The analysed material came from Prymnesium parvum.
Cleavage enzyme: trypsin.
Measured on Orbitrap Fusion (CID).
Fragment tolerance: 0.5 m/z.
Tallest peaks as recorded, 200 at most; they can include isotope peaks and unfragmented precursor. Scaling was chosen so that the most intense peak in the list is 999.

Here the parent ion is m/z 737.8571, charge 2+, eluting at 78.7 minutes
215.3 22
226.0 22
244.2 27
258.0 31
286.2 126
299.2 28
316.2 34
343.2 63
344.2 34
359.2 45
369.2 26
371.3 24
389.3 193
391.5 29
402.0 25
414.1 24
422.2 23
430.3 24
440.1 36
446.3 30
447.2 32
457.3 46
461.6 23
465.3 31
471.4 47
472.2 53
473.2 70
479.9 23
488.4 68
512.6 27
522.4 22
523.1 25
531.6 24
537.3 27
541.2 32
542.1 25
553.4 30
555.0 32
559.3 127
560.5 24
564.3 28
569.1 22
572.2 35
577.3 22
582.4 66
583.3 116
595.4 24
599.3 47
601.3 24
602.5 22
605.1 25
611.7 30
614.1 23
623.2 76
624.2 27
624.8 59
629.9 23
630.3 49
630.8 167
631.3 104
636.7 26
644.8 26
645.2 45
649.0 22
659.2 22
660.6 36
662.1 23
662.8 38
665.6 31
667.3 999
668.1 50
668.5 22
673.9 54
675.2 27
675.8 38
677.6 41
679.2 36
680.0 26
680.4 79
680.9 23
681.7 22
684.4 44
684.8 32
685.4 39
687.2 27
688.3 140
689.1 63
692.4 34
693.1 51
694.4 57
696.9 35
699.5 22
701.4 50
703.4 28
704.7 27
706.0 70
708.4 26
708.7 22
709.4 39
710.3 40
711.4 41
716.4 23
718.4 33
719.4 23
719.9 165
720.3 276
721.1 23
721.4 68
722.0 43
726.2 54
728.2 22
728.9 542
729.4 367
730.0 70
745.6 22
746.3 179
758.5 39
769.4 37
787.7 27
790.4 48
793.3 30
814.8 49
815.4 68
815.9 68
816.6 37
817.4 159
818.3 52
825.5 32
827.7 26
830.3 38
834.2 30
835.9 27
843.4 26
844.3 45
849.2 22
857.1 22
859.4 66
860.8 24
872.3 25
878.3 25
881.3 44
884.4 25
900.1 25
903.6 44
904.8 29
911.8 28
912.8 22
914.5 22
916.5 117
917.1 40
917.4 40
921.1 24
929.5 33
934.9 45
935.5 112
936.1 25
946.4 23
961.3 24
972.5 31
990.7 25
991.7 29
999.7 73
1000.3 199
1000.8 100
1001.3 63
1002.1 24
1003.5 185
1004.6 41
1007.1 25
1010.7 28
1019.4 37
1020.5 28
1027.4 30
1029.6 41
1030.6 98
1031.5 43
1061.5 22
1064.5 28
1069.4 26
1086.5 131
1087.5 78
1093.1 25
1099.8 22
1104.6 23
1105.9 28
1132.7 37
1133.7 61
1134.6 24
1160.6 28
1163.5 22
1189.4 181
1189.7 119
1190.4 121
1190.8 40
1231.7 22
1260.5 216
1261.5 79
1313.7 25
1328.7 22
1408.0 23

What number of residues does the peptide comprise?
13 residues long.

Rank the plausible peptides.
VWGEGEEEAVTLR (secure)

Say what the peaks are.
728.9 (p-18^2+), 389.3 (y3), 1003.5 (y9), 1189.4 (y11), 817.4 (y7), 688.3 (y6), 1086.5 (b10), 559.3 (y5), 286.2 (b2), 916.5 (b8), 1087.5 (b10 isotope), 488.4 (y4), 689.1 (y6 isotope), 343.2 (b3), 472.2 (b4), 818.3 (y7 isotope), 1004.6 (y9 isotope), 560.5 (y5 isotope)

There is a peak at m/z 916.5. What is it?
The signal at m/z 916.5 corresponds to b8, namely the first 8 residues (VWGEGEEE), charge 1+.